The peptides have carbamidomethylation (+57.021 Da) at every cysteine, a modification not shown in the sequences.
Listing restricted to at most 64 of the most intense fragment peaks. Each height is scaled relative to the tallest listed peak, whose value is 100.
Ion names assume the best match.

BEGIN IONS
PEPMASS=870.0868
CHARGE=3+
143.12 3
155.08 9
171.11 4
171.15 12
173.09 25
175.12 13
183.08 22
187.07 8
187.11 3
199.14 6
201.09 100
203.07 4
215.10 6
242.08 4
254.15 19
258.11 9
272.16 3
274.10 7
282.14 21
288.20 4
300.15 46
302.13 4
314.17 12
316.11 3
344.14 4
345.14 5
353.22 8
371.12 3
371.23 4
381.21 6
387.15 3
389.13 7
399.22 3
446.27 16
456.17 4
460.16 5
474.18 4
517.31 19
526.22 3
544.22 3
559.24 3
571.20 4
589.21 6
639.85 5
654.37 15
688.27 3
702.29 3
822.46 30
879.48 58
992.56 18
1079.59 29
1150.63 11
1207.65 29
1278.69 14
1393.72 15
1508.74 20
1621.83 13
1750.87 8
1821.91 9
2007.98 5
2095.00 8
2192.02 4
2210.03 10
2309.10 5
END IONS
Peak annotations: 143.12 internal-AV-28, 155.08 internal-GP, 171.11 internal-AV, 171.15 internal-VV-28, 173.09 a2, 175.12 y1, 183.08 b2-18, 187.07 internal-GE, 187.11 internal-VD-28, 199.14 internal-VV, 201.09 b2, 203.07 internal-DS, 215.10 internal-VD, 258.11 internal-GEA, 272.16 a3, 274.10 internal-SGE, 282.14 b3-18, 288.20 y2, 300.15 b3, 302.13 internal-VDS, 314.17 internal-VVD, 344.14 internal-LDD, 345.14 internal-SGEA, 371.23 a4, 381.21 b4-18, 387.15 internal-GEAE, 389.13 internal-DSGE, 399.22 b4, 446.27 y4, 517.31 y5, 639.85 y14(2+), 654.37 y6, 822.46 y8, 879.48 y9, 992.56 y10, 1079.59 y11, 1150.63 y12, 1207.65 y13, 1278.69 y14, 1393.72 y15, 1508.74 y16, 1621.83 y17, 1750.87 y18, 1821.91 y19, 2007.98 y21, 2095.00 y22, 2192.02 y23-18, 2210.03 y23, 2309.10 y24
Possible peptides:
1) EAVVDSGEAELDDAGASLGPAHAGTLR | 99%
Mods: none | Precursor error: -1.0 ppm | Explained intensity: 90% | Cleavages seen: 22 of 26 | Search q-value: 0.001

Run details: The study covers Spodoptera frugiperda and Trichoplusia ni. Sample conditions: strain: Sf21; material: cells; extract: tryptic peptides, high pH reversed-phase prefractionated; method: MaxQuant Andromeda peak list, HCD FTMS. The protease used was trypsin. Where isotope peaks gave a fragment's charge, it was converted to its singly charged m/z.